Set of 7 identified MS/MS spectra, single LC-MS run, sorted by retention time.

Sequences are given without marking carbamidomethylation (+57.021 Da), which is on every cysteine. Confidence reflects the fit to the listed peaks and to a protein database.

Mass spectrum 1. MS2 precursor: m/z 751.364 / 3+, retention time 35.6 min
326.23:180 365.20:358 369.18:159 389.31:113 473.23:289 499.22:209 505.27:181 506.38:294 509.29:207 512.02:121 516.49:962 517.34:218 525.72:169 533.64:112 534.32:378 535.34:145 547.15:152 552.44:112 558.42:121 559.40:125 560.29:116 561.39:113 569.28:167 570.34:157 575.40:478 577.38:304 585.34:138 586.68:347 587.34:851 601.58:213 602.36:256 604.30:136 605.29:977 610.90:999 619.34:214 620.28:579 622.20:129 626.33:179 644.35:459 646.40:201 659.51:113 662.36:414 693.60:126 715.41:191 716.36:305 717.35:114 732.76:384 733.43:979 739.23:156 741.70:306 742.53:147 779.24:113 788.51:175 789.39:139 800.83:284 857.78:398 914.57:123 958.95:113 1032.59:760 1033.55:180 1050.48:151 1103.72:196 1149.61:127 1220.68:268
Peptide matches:
  YEHEHPSGIVAPFAAEEALGK (confidence 90%)
Chemical formula: C102H150N26O32 | Observed mass: 2251.070 Da
Fragment assignments: b9++ (525.72); y11++ (552.44); b4 (559.40); b10++ (575.40); b11++ (610.90); y6 (646.40); b12++ (659.51); b13++ (732.76); y16++ (779.24); y8 (788.51); y10 (1032.59); y10 iso1 (1033.55); b9 (1050.48); y11 (1103.72); b10 (1149.61); b11 (1220.68)

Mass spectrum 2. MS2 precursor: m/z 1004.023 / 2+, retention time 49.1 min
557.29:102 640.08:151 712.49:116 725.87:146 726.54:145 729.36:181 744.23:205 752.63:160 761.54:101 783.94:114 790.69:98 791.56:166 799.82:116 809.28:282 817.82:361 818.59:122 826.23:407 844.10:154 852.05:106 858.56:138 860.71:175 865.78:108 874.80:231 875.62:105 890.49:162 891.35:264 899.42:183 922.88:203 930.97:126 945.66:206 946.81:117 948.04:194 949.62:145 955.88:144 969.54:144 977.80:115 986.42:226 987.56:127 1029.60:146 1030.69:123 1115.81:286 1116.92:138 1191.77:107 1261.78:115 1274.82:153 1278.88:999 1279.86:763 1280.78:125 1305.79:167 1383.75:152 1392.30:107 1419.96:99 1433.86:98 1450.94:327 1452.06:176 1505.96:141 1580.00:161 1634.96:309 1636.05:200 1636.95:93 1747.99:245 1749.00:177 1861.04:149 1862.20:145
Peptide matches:
  INEAEGDYGLSRLSELIK (confidence 99%)
Chemical formula: C87H143N23O31 | Observed mass: 2006.031 Da
Fragment assignments: b5 (557.29); y11++ (640.08); b7-NH3 (712.49); b7 (729.36); y14++ (790.69); b15++ (817.82); y15++ (826.23); y7 (858.56); y16++ (890.49); y8 (945.66); y8 iso1 (946.81); b9 (949.62); y10 (1115.81); y10 iso1 (1116.92); y11 (1278.88); y11 iso1 (1279.86); b12 (1305.79); y13-NH3 (1433.86); y13 (1450.94); y13 iso1 (1452.06); b14 (1505.96); y14 (1580.00); b15 (1634.96); b15 iso1 (1636.05); b16 (1747.99); b16 iso1 (1749.00); b17 (1861.04); b17 iso1 (1862.20)

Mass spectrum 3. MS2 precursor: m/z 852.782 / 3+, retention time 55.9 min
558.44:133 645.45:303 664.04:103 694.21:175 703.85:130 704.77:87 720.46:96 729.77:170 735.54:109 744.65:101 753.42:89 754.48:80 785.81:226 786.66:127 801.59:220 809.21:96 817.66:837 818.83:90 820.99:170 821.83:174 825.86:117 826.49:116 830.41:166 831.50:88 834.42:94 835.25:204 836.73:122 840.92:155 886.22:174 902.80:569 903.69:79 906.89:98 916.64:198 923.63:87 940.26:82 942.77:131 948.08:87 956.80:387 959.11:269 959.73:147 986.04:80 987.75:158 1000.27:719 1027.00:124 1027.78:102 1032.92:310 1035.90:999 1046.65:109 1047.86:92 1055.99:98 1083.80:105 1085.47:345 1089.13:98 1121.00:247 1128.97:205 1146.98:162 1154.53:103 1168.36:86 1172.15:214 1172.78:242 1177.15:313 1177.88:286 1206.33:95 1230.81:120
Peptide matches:
  TYDLFIIGGGITGAGTALDAASRGMK (confidence 90%)
Chemical formula: C112H182N30O36S | Observed mass: 2555.324 Da
Fragment assignments: y15++ (703.85); y7 (720.46); b6 (753.42); y18++ (817.66); y20++ (902.80); b8 (923.63); y21++ (959.11); y22++ (1032.92); y23++ (1089.13); y24++ (1146.98)

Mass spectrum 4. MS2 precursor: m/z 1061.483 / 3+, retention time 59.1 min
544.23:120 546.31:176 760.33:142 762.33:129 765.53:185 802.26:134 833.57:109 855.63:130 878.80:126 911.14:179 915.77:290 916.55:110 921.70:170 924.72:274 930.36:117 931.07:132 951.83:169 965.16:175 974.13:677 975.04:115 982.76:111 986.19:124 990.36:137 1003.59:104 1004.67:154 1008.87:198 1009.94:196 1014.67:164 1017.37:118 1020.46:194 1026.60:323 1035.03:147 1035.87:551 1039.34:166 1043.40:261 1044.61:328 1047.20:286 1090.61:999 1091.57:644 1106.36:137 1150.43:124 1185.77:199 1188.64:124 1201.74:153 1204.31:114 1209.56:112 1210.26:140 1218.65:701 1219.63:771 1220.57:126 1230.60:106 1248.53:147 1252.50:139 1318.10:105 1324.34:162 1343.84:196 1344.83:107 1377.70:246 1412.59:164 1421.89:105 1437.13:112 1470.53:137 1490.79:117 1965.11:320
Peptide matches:
  DLISSLMNSESAEEEETVQPEVTYEQPK (confidence 90%)
Chemical formula: C134H212N32O55S | Observed mass: 3181.427 Da
Fragment assignments: b7 (760.33); y6 (765.53); b17-H2O++ (924.72); b18-H2O++ (974.13); y17++ (1003.59); y18++ or b19++ (1047.20); y9 or b10 (1090.61); b22++ (1209.56); y10 (1218.65); b12-H2O (1230.60); b12 (1248.53); b13 or y24++ (1377.70); b26++ (1470.53); b18 (1965.11)

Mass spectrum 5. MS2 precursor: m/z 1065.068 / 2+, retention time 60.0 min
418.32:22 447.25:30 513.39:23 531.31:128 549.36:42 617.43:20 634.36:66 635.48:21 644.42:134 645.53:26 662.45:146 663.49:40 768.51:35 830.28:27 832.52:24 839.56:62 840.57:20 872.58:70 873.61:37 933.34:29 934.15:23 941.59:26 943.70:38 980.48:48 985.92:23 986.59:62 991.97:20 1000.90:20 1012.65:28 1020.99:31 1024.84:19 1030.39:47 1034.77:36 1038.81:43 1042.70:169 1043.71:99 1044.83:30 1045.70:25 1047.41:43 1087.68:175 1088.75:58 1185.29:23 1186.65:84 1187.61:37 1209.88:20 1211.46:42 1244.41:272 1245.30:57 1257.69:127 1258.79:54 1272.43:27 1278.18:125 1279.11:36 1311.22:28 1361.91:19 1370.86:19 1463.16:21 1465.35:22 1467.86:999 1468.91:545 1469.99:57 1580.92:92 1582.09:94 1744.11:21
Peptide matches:
  GITGGYLPIAVTFATEDIYK (confidence 90%)
Chemical formula: C100H153N21O30 | Observed mass: 2128.121 Da
Fragment assignments: b6-H2O (531.31); b6 (549.36); a7 (634.36); b7-H2O (644.42); b7-H2O iso1 (645.53); b7 (662.45); b7 iso1 (663.49); y6 (768.51); y7 (839.56); y7 iso1 (840.57); b9 (872.58); b9 iso1 (873.61); b10 (943.70); y8 (986.59); b11 (1042.70); b11 iso1 (1043.71); y9 (1087.68); y9 iso1 (1088.75); y10 (1186.65); y10 iso1 (1187.61); y11 (1257.69); y11 iso1 (1258.79); b14 (1361.91); y12 (1370.86); y13 (1467.86); y13 iso1 (1468.91); y14 (1580.92); y14 iso1 (1582.09); y15 (1744.11)

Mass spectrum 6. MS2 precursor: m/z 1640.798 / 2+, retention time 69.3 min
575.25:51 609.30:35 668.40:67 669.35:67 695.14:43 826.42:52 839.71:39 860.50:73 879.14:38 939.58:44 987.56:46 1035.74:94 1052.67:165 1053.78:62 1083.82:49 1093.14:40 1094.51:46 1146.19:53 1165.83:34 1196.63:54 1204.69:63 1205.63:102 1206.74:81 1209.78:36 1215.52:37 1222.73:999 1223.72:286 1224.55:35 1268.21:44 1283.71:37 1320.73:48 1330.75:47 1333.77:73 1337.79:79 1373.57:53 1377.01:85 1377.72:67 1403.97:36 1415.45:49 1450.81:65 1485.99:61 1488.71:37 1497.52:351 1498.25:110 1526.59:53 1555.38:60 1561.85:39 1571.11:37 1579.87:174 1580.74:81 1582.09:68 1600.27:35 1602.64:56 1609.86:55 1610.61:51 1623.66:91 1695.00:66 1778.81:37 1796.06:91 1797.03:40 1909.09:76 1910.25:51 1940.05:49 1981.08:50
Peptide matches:
  ATDLQSIQDEISALTDEIDGISNRTEFNGK (confidence 90%)
Chemical formula: C137H222N38O55 | Observed mass: 3279.581 Da
Fragment assignments: y9-NH3 (1035.74); y9 (1052.67); y9 iso1 (1053.78); y10 (1165.83); b11-H2O (1196.63); y11-H2O (1204.69); y11-NH3 (1205.63); y11-NH3 iso1 (1206.74); y11 (1222.73); y11 iso1 (1223.72); b12-H2O (1283.71); y12-NH3 (1320.73); y12 (1337.79); y25++ (1377.01); y13 (1450.81); b14 (1485.99); y27++ (1497.52); y14-H2O (1561.85); y14 (1579.87); y14 iso1 (1580.74); y15 (1695.00); y16 (1796.06); y16 iso1 (1797.03); y17 (1909.09); y17 iso1 (1910.25)

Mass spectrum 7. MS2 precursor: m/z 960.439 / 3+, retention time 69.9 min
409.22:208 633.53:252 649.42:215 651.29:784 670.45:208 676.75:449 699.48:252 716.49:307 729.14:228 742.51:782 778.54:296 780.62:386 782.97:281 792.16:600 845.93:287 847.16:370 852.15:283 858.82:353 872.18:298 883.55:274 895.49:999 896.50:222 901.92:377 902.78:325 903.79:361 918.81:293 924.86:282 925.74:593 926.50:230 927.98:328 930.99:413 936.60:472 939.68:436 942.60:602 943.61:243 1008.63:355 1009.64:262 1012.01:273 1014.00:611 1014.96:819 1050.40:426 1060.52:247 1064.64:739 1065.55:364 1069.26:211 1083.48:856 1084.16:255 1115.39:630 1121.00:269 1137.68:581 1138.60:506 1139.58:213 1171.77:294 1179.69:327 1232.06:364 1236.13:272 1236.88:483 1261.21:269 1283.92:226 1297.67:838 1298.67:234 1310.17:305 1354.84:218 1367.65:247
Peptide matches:
  EQAEELRNSLIEAVCELDEELM(ox)DK (confidence 90%)
Chemical formula: C118H195N31O48S2 | Observed mass: 2878.295 Da
Fragment assignments: y3 (409.22); y5-H2O or b11-H2O++ (633.53); y10++ (649.42); y5 (651.29); b13++ (742.51); y6 (780.62); b14-H2O++ (782.97); b14++ (792.16); b15++ (872.18); y7 (895.49); y7 iso1 (896.50); b16++ (936.60); y8 (1008.63); y8 iso1 (1009.64); b19++ (1115.39); y9 (1137.68); y9 iso1 (1138.60); b20++ (1179.69); b21++ (1236.13); b11 (1283.92); y10 (1297.67); y10 iso1 (1298.67)

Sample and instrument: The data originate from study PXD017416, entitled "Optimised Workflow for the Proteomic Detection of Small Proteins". The specimen is from Bacillus subtilis subsp. subtilis str. 168. Conditions of this sample: strain: 168 trp+; material: cells (intracellular proteins); extract: Lys-C digest; method: LTQ Orbitrap Elite, CID. Precursors were fragmented using CID. Expect fragment mass errors of up to 0.5 m/z.